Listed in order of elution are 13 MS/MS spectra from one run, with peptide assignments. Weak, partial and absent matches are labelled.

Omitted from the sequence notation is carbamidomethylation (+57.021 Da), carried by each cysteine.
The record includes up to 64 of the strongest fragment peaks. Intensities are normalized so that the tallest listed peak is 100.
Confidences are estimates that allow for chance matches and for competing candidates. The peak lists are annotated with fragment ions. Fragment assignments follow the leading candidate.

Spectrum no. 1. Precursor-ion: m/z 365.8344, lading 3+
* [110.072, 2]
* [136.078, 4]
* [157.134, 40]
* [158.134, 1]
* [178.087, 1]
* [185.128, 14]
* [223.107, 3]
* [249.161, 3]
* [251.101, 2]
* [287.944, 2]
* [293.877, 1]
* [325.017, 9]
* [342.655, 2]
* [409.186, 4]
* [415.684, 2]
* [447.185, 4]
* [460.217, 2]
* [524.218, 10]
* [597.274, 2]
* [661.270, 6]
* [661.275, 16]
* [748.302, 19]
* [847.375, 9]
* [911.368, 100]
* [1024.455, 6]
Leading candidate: no confident match

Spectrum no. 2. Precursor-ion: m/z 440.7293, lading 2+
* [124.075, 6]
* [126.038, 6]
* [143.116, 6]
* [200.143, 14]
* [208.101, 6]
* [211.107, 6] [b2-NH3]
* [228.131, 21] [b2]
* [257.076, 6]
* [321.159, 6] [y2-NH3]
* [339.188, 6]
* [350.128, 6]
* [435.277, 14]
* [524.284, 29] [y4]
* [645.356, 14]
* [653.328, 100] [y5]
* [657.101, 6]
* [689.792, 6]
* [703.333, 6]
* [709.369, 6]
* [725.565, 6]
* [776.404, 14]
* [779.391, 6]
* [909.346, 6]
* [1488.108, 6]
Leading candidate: NIESVYR - tentative, 50%; something else - tentative, 50%

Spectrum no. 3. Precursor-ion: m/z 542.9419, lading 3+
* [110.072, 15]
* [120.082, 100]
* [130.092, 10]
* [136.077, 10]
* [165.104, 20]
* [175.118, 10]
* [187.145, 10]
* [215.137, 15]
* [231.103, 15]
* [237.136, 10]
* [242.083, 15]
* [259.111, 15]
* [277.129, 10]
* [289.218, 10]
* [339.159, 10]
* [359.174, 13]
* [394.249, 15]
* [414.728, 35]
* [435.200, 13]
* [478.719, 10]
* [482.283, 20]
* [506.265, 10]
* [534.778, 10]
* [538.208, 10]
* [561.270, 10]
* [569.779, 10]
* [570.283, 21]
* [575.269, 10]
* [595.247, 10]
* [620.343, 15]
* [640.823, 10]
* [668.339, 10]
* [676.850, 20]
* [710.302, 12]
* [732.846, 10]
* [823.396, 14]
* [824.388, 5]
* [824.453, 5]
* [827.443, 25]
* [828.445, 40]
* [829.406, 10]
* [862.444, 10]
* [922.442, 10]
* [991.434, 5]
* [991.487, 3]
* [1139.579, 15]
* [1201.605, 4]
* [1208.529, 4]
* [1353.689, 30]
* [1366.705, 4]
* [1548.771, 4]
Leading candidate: not identified

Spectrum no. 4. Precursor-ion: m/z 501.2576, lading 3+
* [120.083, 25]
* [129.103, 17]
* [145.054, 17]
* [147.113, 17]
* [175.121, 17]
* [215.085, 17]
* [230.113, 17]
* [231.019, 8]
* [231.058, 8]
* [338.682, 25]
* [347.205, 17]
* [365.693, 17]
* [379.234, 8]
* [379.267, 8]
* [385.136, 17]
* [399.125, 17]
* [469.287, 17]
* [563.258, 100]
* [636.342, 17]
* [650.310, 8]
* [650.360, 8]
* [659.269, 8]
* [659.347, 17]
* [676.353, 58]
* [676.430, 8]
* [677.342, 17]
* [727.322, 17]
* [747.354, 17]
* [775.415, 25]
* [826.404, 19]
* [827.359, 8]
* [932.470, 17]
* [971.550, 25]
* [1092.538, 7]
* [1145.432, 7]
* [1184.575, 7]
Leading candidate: unassigned

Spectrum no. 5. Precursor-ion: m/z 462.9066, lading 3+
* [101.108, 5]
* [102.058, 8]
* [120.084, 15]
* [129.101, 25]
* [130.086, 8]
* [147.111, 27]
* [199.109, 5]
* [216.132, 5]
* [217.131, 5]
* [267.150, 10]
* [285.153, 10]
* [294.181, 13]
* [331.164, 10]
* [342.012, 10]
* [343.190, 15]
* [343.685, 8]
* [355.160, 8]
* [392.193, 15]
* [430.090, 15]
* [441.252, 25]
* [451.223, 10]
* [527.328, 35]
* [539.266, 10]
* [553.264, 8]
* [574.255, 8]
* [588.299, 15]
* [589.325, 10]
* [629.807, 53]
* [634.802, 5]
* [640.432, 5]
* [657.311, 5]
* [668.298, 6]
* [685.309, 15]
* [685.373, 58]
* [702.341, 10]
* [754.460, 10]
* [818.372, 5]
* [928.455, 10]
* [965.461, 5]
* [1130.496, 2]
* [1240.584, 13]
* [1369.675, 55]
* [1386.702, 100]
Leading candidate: not identified

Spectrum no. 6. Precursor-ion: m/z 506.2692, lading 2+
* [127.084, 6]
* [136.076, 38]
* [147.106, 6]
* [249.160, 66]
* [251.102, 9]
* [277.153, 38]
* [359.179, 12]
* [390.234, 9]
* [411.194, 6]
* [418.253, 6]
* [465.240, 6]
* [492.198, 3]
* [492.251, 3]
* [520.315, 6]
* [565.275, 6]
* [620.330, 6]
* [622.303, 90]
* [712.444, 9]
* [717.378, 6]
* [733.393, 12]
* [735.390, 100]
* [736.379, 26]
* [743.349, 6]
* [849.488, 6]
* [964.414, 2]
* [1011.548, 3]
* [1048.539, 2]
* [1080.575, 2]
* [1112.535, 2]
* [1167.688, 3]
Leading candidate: no confident match

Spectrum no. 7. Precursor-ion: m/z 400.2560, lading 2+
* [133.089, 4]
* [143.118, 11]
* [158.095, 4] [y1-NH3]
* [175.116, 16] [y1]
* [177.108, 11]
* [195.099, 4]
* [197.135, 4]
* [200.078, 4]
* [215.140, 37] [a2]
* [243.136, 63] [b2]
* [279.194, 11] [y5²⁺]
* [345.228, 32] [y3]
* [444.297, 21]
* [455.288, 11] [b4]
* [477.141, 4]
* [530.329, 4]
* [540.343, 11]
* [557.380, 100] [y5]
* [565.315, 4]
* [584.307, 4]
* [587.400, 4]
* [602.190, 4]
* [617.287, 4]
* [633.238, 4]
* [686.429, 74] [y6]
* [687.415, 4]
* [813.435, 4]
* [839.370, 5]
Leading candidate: LEVIVAR - tentative, 60%; something else - tentative, 40%

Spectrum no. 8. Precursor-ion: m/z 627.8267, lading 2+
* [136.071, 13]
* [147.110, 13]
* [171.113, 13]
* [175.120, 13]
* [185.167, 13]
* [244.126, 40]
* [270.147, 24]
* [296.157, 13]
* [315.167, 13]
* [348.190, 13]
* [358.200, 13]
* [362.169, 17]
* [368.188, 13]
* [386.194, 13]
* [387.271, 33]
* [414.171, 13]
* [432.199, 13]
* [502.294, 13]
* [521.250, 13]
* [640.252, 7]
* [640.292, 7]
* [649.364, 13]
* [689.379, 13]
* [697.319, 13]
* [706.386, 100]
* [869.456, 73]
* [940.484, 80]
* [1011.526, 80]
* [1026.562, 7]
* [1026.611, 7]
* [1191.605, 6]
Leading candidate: unknown

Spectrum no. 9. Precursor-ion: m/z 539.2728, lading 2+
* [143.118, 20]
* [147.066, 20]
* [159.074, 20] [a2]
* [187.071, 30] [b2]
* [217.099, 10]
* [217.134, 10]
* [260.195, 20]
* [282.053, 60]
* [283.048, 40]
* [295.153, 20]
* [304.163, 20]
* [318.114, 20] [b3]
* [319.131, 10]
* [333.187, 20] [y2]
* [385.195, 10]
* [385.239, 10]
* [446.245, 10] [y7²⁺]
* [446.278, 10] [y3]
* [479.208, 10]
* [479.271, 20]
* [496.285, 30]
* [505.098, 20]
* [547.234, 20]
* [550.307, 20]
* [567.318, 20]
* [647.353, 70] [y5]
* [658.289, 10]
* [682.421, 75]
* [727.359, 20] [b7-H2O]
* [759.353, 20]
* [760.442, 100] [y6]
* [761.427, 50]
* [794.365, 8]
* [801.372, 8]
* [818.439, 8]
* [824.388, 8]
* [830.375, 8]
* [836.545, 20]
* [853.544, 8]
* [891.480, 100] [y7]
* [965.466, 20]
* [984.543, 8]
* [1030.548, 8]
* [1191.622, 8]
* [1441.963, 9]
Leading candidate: DAMINSLWK - fair, 75%; something else - speculative, 25%

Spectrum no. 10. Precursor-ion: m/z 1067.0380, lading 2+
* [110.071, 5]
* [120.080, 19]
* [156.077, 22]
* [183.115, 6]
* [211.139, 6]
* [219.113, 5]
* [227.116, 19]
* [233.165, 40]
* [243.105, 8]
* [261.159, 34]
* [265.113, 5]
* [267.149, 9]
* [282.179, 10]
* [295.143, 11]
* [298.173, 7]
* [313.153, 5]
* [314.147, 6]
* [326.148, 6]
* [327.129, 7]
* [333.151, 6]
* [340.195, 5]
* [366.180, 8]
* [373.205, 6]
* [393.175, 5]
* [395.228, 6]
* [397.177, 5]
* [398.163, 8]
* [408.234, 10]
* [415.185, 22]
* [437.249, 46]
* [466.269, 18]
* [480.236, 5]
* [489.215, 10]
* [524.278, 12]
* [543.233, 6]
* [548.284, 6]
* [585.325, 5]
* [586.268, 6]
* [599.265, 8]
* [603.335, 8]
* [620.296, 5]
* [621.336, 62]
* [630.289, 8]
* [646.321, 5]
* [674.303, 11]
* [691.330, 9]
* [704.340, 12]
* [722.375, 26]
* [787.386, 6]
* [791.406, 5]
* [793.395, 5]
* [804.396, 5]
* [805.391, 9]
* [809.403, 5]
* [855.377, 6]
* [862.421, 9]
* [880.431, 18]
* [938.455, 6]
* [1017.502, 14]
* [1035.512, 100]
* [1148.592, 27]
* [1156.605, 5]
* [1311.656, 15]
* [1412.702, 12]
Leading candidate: no reliable match

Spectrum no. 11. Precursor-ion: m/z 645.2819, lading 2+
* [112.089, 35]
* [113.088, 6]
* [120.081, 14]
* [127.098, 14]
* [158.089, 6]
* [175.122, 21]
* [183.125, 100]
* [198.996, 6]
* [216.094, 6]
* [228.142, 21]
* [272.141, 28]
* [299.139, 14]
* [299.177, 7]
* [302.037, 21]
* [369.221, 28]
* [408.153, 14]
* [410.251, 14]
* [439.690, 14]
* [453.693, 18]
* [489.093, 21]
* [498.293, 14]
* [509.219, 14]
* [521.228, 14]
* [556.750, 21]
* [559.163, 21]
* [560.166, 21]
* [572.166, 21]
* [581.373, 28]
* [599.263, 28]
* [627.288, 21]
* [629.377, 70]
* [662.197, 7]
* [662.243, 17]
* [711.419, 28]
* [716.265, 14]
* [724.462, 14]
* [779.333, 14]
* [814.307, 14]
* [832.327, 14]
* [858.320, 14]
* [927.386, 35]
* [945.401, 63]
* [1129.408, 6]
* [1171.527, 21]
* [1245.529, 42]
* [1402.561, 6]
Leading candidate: unidentified

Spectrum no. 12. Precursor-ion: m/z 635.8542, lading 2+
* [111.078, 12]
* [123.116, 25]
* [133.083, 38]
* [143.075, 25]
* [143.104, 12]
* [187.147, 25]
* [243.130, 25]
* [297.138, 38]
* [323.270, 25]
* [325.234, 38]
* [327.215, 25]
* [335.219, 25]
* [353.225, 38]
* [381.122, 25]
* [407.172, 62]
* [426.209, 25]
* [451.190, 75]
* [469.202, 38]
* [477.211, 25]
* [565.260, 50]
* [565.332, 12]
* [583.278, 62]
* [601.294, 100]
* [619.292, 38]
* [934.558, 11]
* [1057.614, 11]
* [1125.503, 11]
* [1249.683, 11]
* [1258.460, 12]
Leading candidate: no confident match

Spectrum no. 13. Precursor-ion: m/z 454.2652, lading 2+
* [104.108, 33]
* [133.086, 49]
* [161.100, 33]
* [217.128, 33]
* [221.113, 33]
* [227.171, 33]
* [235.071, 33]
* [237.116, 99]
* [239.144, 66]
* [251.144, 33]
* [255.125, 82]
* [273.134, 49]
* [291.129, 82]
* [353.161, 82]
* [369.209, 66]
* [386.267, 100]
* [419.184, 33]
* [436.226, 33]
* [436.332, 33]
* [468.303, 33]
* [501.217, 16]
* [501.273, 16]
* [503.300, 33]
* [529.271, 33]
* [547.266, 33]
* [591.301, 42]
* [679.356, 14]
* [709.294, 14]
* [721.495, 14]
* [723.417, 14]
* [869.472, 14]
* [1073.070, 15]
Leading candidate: no peptide assigned

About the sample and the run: This sample is of Cicer arietinum origin. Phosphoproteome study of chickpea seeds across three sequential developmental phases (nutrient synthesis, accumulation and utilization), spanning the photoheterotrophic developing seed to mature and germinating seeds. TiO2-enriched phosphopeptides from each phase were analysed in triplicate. The protease here was trypsin. The instrument was TripleTOF 6600.